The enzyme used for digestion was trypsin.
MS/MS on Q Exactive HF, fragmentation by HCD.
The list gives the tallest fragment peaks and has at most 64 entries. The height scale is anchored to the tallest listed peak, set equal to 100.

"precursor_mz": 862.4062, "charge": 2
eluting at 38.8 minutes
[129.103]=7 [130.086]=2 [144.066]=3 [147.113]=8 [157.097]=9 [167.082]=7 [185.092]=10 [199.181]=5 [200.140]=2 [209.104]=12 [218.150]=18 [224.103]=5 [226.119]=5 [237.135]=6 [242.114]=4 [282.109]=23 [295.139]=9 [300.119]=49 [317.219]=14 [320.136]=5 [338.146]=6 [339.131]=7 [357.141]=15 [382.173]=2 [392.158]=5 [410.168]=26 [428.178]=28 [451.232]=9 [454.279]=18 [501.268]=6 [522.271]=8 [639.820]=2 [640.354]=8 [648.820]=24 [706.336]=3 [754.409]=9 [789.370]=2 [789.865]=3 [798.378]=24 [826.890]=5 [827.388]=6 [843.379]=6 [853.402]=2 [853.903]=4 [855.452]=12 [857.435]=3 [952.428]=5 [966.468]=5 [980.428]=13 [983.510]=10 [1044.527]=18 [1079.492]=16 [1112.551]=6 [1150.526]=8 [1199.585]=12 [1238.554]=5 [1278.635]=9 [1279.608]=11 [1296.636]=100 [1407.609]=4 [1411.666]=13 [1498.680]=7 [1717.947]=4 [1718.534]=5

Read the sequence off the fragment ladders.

Precursor: m/z 862.4062; charge: 2+; neutral mass: 1722.798 Da.

The y-ion series, read from the C-terminus, with a start of 19.018 (water plus a proton):
y1 147.113: +128.095 = K
y2 218.150: +71.037 = A
y3 317.219: +99.069 = V
y4 454.279: +137.060 = H
y5 640.354: +186.075 = W
y7 855.452: +215.098 = maybe N + T, or Q + S; order not shown
y8 983.510: +128.058 = Q
y9 1112.551: +129.041 = E
y10 1199.585: +87.034 = S
y11 1296.636: +97.051 = P
y12 1411.666: +115.030 = D
From the last y ion to the whole peptide (MH+): 312.14 = a stretch that the mass alone does not identify

With a proton (1.007) as the starting point, the b ladder from the N-terminus reads:
b? 226.119: +225.112 = maybe P + Q; order not shown
b? 428.178: +202.059 = maybe A + M, or D + S; order not shown
b? 1407.609: +979.431 = a stretch that the mass alone does not identify
Gap from the last b ion to MH+ - H2O: 298.19 = a stretch that the mass alone does not identify

Across the two ladders, b 226.119 to the complement of y 1411.666: 87.03 = S

Result: [225.112 Da]SDPSEQ[215.098 Da]WHVAK, incomplete where a mass is shown.

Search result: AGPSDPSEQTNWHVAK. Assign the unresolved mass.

225.112 Da is AGP, whose residues add up to 225.111.
215.098 Da is TN, whose residues add up to 215.091.
Calculated mass 1722.796 Da; observed 1722.798 Da.

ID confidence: 0.99
Peak labels:
129.103	y1-H2O
130.086	y1-NH3
147.113	y1
157.097	int. PS-CO
167.082	int. PS-H2O
185.092	int. PS
200.140	y2-H2O
218.150	y2
224.103	int. GPS-H2O
226.119	b3
237.135	int. HV
242.114	int. GPS
282.109	int. PSD-H2O
295.139	b4-H2O
300.119	int. PSD
317.219	y3
357.141	int. GPSD
410.168	b5-H2O
428.178	b5
454.279	y4
639.820	y11-H2O 2+
640.354	y5
648.820	y11 2+
706.336	y12 2+
789.370	y14-H2O 2+
789.865	y14-NH3 2+
798.378	y14 2+
826.890	y15 2+
827.388	y15 2+ M+1
853.402	parent-H2O 2+
853.903	parent-NH3 2+
855.452	y7
983.510	y8
1112.551	y9
1199.585	y10
1278.635	y11-H2O
1279.608	y11-NH3
1296.636	y11
1407.609	b13
1411.666	y12